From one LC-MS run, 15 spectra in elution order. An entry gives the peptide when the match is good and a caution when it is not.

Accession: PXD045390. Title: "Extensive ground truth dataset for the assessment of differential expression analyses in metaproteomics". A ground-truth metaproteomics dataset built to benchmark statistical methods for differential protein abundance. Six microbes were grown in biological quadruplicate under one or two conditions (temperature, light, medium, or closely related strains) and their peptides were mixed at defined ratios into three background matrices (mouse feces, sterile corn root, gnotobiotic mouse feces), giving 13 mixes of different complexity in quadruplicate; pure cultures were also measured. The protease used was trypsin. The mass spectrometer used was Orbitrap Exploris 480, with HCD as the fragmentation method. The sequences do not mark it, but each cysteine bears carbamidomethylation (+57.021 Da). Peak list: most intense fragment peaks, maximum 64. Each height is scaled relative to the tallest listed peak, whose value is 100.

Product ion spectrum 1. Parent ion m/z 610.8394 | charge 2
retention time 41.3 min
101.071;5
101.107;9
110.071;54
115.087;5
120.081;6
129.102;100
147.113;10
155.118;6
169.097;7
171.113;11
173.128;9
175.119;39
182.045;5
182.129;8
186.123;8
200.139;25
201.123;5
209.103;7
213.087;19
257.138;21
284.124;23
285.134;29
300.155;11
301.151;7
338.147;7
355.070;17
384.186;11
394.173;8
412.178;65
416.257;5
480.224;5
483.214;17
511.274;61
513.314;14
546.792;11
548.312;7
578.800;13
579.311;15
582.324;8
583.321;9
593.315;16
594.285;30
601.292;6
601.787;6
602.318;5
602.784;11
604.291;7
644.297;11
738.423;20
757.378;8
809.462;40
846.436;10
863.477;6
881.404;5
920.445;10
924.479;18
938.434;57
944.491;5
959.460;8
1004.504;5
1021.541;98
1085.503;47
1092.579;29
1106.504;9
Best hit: KAPDAQPPGALR, firm, 99%
Fragment matches: y1+ = 175.119, y4+ = 416.257, y5+ = 513.314, y7+ = 738.423, y8+ = 809.462, y10+ = 1021.541, y10++ = 511.274, y11+ = 1092.579, y11++ = 546.792, b2+ = 200.139, b2-H2O+ = 182.129, b6-NH3+ = 594.285, a1+ = 101.107, int APD = 284.124, Q immonium = 101.071

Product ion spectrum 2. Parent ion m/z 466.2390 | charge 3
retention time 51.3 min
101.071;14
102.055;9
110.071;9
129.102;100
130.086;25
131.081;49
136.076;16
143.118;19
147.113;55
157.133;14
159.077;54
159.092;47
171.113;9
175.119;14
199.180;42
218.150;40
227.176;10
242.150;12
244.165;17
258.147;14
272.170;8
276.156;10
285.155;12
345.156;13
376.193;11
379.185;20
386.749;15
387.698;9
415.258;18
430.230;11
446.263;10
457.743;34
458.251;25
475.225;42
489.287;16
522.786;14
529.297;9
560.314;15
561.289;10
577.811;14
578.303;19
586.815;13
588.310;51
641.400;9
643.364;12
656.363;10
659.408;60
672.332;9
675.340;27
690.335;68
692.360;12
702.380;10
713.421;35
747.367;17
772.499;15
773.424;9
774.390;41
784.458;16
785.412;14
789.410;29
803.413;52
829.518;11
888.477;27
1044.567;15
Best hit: AGTEIGHVAIDGEK, tentative, 60%
Fragment matches: y1+ = 147.113, y2+ = 276.156, y5+ = 561.289, y1-H2O+ = 129.102, y1-NH3+ = 130.086, y2-H2O+ = 258.147, b8-H2O+ = 747.367, a2+ = 101.071, E immonium = 102.055, H immonium = 110.071

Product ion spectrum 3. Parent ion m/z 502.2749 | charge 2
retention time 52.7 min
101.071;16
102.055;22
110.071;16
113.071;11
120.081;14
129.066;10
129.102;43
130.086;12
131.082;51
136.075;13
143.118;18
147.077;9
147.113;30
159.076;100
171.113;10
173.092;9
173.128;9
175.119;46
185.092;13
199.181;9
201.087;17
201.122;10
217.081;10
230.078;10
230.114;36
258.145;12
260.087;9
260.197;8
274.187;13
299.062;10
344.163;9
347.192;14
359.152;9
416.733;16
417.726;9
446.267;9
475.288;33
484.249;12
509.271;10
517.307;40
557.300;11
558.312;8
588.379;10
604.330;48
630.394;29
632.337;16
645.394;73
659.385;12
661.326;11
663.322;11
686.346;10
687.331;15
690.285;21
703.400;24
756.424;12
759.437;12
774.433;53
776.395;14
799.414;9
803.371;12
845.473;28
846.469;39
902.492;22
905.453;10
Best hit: TGAEGIGSALK, firm, 99%
Fragment matches: y1+ = 147.113, y2+ = 260.197, y5+ = 475.288, y7+ = 645.394, y8+ = 774.433, y9+ = 845.473, y10+ = 902.492, b2+ = 159.076, b3+ = 230.114, b4+ = 359.152, y1-H2O+ = 129.102, y1-NH3+ = 130.086, y8-H2O+ = 756.424, a2+ = 131.082, int IGS = 258.145, E immonium = 102.055

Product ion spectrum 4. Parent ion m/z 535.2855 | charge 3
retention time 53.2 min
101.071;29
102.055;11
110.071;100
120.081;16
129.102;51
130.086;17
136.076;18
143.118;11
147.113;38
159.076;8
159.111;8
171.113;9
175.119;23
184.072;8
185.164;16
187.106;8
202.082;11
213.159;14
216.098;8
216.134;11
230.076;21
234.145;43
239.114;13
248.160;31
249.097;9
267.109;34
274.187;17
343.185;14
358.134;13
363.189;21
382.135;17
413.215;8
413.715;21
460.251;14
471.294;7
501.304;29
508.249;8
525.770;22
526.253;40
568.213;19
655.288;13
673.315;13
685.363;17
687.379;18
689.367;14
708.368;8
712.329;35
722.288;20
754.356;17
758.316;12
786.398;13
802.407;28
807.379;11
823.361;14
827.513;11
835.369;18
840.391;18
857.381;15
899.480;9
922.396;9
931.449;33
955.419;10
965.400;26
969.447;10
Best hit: KIITYGENPQADVR, good, 90%
Fragment matches: y1+ = 175.119, y2+ = 274.187, y4+ = 460.251, y6+ = 685.363, y6++ = 343.185, Q immonium = 101.071, E immonium = 102.055, Y immonium = 136.076
Probable co-eluting peptide: HEDWPGLSK, charge 2, m/z 534.76; its peaks: y1+ = 147.113, y2+ = 234.145, b2+ = 267.109, b3+ = 382.135, y5+ = 501.304, b4+ = 568.213, y6+ = 687.379, b6+ = 722.288, y7+ = 802.407, b7+ = 835.369, y8+ = 931.449

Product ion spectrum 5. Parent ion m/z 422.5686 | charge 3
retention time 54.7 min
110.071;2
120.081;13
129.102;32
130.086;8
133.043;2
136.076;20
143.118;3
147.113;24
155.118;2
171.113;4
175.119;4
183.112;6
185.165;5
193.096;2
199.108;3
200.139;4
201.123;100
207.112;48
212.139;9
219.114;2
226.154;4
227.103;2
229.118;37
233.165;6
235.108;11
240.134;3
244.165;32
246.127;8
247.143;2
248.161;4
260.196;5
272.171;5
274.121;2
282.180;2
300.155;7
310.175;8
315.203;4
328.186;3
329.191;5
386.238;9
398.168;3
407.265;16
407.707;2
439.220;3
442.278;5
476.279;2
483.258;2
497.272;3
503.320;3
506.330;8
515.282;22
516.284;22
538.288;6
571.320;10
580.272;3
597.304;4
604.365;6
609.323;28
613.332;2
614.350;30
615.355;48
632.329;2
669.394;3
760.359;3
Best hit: AKPEGNYVFIK, firm, 99%
Fragment matches: y1+ = 147.113, y2+ = 260.196, y3+ = 407.265, y4+ = 506.330, y5+ = 669.394, b2+ = 200.139, b5+ = 483.258, b6+ = 597.304, b7+ = 760.359, y1-H2O+ = 129.102, y1-NH3+ = 130.086, b2-NH3+ = 183.112, b6-NH3+ = 580.272, F immonium = 120.081, Y immonium = 136.076
Probable co-eluting peptide: DLVEAAPK, charge 2, m/z 421.73; its peaks: b2+ = 229.118, y2+ = 244.165, y3+ = 315.203, b3+ = 328.186, y4+ = 386.238, y5+ = 515.282, y6+ = 614.350

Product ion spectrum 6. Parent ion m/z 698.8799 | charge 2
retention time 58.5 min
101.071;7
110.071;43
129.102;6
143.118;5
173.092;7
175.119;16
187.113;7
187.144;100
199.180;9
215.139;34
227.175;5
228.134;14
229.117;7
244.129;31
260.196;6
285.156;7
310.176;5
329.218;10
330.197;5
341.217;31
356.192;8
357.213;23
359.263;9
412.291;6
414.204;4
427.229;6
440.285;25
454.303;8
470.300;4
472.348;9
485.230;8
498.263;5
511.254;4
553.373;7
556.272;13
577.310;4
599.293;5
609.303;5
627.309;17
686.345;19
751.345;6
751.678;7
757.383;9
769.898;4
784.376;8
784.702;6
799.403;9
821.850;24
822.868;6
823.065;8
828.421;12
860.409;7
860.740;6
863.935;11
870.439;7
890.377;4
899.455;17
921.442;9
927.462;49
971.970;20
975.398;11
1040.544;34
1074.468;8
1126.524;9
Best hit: TAAIIGAVTATHDR, firm, 99%
Fragment matches: y1+ = 175.119, y5+ = 599.293, y7+ = 799.403, y8+ = 870.439, y9+ = 927.462, y10+ = 1040.544, b2+ = 173.092, b3+ = 244.129, b4+ = 357.213, b5+ = 470.300, a4+ = 329.218, int GAV = 228.134, int IGAV = 341.217, H immonium = 110.071
Probable co-eluting peptide: RGDESSLDDVHAGSTDHLAAAPVGEER, charge 4, m/z 698.58; its peaks: y6+ = 686.345, y7+ = 757.383, y8+ = 828.421, y9+ = 899.455, b9+ = 975.398, b10+ = 1074.468

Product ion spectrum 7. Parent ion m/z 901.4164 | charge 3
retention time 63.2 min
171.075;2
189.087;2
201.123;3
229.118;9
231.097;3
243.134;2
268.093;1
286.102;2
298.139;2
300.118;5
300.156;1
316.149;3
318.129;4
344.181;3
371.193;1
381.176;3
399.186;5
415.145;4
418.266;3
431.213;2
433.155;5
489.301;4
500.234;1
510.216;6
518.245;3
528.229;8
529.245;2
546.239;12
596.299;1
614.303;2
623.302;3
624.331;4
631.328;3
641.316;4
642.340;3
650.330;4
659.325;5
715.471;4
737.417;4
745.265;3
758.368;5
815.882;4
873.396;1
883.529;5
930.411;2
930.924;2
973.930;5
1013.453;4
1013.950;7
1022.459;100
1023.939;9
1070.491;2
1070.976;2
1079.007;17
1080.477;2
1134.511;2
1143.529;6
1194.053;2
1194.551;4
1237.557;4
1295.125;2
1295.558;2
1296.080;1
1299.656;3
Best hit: LDSTELPSNDDTDYETGNLGHRPR, good, 90%
Fragment matches: y11+ = 1299.656, y11++ = 650.330, y13++ = 758.368, y14++ = 815.882, y15++ = 873.396, y16++ = 930.411, y17++ = 973.930, y18++ = 1022.459, y19++ = 1079.007, y20++ = 1143.529, y21++ = 1194.053, y22++ = 1237.557, b2+ = 229.118, b3+ = 316.149, b5+ = 546.239, b6+ = 659.325, y18-H2O++ = 1013.453, y18-NH3++ = 1013.950, y19-NH3++ = 1070.491, y20-H2O++ = 1134.511, b3-H2O+ = 298.139, b4-H2O+ = 399.186, b5-H2O+ = 528.229, b6-H2O+ = 641.316, a2+ = 201.123, a5+ = 518.245, a6+ = 631.328, int ST-H2O = 171.075, int ST = 189.087, int TE = 231.097, int EL = 243.134, int STE-H2O = 300.118, int STE = 318.129, int TEL = 344.181, int STEL = 431.213, int DSTE = 433.155, y21++ isotope = 1194.551

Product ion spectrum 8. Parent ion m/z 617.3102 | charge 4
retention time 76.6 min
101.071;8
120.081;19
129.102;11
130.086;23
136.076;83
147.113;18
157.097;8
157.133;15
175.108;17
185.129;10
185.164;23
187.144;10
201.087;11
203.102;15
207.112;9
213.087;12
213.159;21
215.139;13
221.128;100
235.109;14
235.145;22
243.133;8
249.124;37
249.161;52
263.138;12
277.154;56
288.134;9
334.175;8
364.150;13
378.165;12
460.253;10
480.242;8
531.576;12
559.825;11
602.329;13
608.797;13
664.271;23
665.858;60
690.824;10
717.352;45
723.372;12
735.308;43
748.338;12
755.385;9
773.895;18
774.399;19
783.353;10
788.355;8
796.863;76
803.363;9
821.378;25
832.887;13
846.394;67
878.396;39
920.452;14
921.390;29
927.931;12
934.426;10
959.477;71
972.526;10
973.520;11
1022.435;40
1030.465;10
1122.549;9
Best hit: TTYRPDSVTDPDAVGFRDNLVK, good, 90%
Fragment matches: y1+ = 147.113, y10++ = 559.825, y12++ = 665.858, y13++ = 723.372, y14++ = 773.895, y20+++ = 755.385, b2+ = 203.102, b7+ = 821.378, b8+ = 920.452, y1-H2O+ = 129.102, y1-NH3+ = 130.086, b7-H2O+ = 803.363, a2+ = 175.108, F immonium = 120.081, Y immonium = 136.076, y14++ isotope = 774.399
Probable co-eluting peptide: VLTWAMENDR, charge 2, m/z 617.80; its peaks: b2+ = 213.159, y5+ = 664.271, y6+ = 735.308, y7+ = 921.390, y8+ = 1022.435

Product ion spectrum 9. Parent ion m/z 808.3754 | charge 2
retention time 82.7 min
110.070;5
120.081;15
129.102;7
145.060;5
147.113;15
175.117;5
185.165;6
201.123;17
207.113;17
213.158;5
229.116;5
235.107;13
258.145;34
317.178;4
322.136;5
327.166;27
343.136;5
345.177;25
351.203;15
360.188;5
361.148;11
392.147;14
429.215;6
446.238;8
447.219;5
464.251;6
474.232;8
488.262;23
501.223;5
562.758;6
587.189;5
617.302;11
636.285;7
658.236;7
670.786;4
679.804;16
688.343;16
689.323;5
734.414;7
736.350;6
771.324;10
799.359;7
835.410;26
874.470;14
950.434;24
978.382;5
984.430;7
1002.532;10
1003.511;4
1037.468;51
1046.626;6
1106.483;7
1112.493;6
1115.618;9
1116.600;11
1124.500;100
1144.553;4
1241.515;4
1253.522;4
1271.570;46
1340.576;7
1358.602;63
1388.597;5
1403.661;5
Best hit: SGISFSSDFAEHGFK, firm, 99%
Fragment matches: y1+ = 147.113, y3+ = 351.203, y4+ = 488.262, y5+ = 617.302, y6+ = 688.343, y7+ = 835.410, y8+ = 950.434, y9+ = 1037.468, y10+ = 1124.500, y10++ = 562.758, y11+ = 1271.570, y11++ = 636.285, y12+ = 1358.602, y12++ = 679.804, y13++ = 736.350, b2+ = 145.060, b3+ = 258.145, b4+ = 345.177, y1-H2O+ = 129.102, y10-H2O+ = 1106.483, b4-H2O+ = 327.166, b5-H2O+ = 474.232, int IS = 201.123, int SF-CO = 207.113, int SF = 235.107, H immonium = 110.070, F immonium = 120.081

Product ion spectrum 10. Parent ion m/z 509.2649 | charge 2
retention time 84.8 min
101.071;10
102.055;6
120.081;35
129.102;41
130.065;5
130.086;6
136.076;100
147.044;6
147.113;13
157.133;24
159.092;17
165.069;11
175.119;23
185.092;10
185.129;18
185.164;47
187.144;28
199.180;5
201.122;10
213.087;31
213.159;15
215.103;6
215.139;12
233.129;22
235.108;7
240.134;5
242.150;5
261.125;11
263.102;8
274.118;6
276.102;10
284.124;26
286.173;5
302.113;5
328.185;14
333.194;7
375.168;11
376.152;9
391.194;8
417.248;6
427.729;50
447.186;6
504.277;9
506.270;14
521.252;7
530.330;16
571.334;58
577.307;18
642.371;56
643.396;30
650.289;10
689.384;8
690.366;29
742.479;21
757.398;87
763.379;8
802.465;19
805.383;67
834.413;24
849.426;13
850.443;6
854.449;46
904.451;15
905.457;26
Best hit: YPDAPWLR, good, 90%
Fragment matches: y1+ = 175.119, y4+ = 571.334, y4++ = 286.173, y5+ = 642.371, y6+ = 757.398, y7+ = 854.449, y7++ = 427.729, b2+ = 261.125, b3+ = 376.152, b4+ = 447.186, a2+ = 233.129, int PDA = 284.124, Y immonium = 136.076, W immonium = 159.092
Probable co-eluting peptide: LAAIEGMWK, charge 2, m/z 509.77; its peaks: y1+ = 147.113, b2+ = 185.129, y2+ = 333.194, y4+ = 521.252, y6+ = 763.379, y7+ = 834.413, y8+ = 905.457

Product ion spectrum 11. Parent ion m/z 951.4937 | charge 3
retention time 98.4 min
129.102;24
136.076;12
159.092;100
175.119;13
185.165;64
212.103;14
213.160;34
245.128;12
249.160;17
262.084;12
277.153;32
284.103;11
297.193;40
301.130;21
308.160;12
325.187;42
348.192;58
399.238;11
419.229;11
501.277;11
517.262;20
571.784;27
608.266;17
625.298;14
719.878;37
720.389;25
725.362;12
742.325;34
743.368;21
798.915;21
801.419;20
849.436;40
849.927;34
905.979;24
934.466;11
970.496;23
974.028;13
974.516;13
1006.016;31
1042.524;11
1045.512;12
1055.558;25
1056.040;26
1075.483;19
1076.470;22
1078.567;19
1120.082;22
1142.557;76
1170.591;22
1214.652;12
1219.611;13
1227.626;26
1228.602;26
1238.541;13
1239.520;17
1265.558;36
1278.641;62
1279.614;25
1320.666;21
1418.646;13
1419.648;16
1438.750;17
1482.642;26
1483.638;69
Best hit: VLWNTEVAEITGTPAKPPM[Oxidation]PQSVSGAR, firm, 99%
Fragment matches: y1+ = 175.119, y8+ = 801.419, y10+ = 1045.512, y11+ = 1142.557, y11++ = 571.784, y14+ = 1438.750, y14++ = 719.878, y16++ = 798.915, y17++ = 849.436, y18++ = 905.979, y19++ = 970.496, y20++ = 1006.016, y21++ = 1055.558, y22++ = 1120.082, y23++ = 1170.591, y24++ = 1227.626, y25++ = 1320.666, b2+ = 213.160, b3+ = 399.238, b6+ = 743.368, b9+ = 1042.524, y11-CH4SO+ = 1078.567, b6-H2O+ = 725.362, a2+ = 185.165, int PAK = 297.193, int WN = 301.130, W immonium = 159.092

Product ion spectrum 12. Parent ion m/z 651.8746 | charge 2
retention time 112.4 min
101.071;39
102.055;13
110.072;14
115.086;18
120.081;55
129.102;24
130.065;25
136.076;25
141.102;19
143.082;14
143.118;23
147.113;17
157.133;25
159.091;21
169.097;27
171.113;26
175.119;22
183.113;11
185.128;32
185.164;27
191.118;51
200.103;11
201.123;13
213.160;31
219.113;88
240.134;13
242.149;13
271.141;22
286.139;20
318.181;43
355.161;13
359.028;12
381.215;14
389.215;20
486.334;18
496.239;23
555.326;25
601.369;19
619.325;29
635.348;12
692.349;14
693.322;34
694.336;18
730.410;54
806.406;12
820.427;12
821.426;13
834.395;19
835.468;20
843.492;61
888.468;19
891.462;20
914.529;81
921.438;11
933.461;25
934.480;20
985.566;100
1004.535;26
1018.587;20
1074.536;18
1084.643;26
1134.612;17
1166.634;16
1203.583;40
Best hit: AFVAALEDVVIR, firm, 99%
Fragment matches: y1+ = 175.119, y5+ = 601.369, y6+ = 730.410, y7+ = 843.492, y8+ = 914.529, y9+ = 985.566, y10+ = 1084.643, b2+ = 219.113, b3+ = 318.181, b4+ = 389.215, b6-H2O+ = 555.326, a2+ = 191.118, int VAA = 242.149, E immonium = 102.055, F immonium = 120.081

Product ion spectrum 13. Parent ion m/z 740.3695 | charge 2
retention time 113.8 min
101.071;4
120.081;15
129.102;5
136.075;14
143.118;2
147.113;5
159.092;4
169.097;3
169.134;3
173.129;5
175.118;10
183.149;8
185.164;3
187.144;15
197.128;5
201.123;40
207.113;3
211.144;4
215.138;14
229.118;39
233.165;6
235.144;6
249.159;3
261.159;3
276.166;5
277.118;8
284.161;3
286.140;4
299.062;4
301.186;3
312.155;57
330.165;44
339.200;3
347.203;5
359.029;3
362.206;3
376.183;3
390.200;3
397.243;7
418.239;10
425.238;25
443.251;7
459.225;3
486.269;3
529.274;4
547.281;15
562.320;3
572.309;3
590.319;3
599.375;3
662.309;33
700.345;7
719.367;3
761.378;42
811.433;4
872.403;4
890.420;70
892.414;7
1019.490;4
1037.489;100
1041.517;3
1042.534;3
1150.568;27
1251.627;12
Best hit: DLTLFEVDEAATR, firm, 99%
Fragment matches: y1+ = 175.118, y2+ = 276.166, y3+ = 347.203, y4+ = 418.239, y5+ = 547.281, y6+ = 662.309, y7+ = 761.378, y8+ = 890.420, y9+ = 1037.489, y10+ = 1150.568, y11+ = 1251.627, b2+ = 229.118, b3+ = 330.165, b4+ = 443.251, b5+ = 590.319, b6+ = 719.367, y5-H2O+ = 529.274, y8-H2O+ = 872.403, b3-H2O+ = 312.155, b4-H2O+ = 425.238, b5-H2O+ = 572.309, a2+ = 201.123, a5+ = 562.320, int LT-CO = 187.144, int LT-H2O = 197.128, int LT = 215.138, int LF-CO = 233.165, int LF = 261.159, int FE = 277.118, int TLF = 362.206, int LFE = 390.200, F immonium = 120.081

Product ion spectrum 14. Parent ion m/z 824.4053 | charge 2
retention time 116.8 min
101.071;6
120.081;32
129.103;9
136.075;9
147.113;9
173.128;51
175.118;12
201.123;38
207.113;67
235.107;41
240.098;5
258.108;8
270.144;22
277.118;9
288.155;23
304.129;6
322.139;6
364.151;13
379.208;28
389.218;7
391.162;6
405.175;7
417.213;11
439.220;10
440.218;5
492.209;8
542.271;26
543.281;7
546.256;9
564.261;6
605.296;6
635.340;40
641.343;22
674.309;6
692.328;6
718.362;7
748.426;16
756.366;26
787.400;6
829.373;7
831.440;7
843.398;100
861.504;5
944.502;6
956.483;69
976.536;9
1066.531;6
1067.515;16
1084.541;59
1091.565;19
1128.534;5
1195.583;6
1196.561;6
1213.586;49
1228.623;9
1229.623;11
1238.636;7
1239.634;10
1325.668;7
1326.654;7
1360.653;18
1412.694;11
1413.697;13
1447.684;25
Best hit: SLSFEQLSDVYGFR, firm, 99%
Fragment matches: y1+ = 175.118, y3+ = 379.208, y4+ = 542.271, y5+ = 641.343, y6+ = 756.366, y7+ = 843.398, y8+ = 956.483, y9+ = 1084.541, y10+ = 1213.586, y11+ = 1360.653, y12+ = 1447.684, b2+ = 201.123, b3+ = 288.155, b5+ = 564.261, b6+ = 692.328, y9-H2O+ = 1066.531, y9-NH3+ = 1067.515, y10-H2O+ = 1195.583, y10-NH3+ = 1196.561, b3-H2O+ = 270.144, b4-H2O+ = 417.213, b5-H2O+ = 546.256, b6-H2O+ = 674.309, b7-H2O+ = 787.400, a2+ = 173.128, int SF-CO = 207.113, int SF = 235.107, int EQ-H2O = 240.098, int EQ = 258.108, int FE = 277.118, int SFE = 364.151, int FEQ = 405.175, int SFEQ = 492.209, Q immonium = 101.071, F immonium = 120.081, Y immonium = 136.075

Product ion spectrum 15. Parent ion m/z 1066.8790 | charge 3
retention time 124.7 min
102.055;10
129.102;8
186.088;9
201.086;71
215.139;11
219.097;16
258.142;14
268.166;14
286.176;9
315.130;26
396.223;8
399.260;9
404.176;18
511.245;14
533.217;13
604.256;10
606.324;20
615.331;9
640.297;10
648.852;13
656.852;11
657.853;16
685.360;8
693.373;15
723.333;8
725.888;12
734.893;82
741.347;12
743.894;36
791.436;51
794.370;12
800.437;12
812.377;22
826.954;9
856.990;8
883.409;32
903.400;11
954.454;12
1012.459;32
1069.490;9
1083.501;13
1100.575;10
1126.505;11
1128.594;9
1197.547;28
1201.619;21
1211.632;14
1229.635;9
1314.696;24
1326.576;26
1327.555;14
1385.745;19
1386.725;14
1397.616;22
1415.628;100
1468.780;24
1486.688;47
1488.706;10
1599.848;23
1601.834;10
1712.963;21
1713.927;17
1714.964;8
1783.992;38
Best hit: GVTPVIDRDFTIATIIAPAGGIDETAAEGGAEA, good, 90%
Fragment matches: y2+ = 219.097, y5+ = 404.176, y6+ = 533.217, y7+ = 604.256, y16+ = 1415.628, y17+ = 1486.688, b3+ = 258.142, b10+ = 1100.575, b11+ = 1201.619, b12+ = 1314.696, b12++ = 657.853, b13+ = 1385.745, b13++ = 693.373, b14++ = 743.894, b15+ = 1599.848, b15++ = 800.437, b16+ = 1712.963, b16++ = 856.990, b17+ = 1783.992, y2-H2O+ = 201.086, y16-H2O+ = 1397.616, b12-H2O++ = 648.852, b14-H2O+ = 1468.780, b14-H2O++ = 734.893, b15-H2O++ = 791.436, a2+ = 129.102, int AGG = 186.088, int TI = 215.139, int TIA-H2O = 268.166, int TIA = 286.176, int AEGG = 315.130, int PAGGI = 396.223, int IATI = 399.260, E immonium = 102.055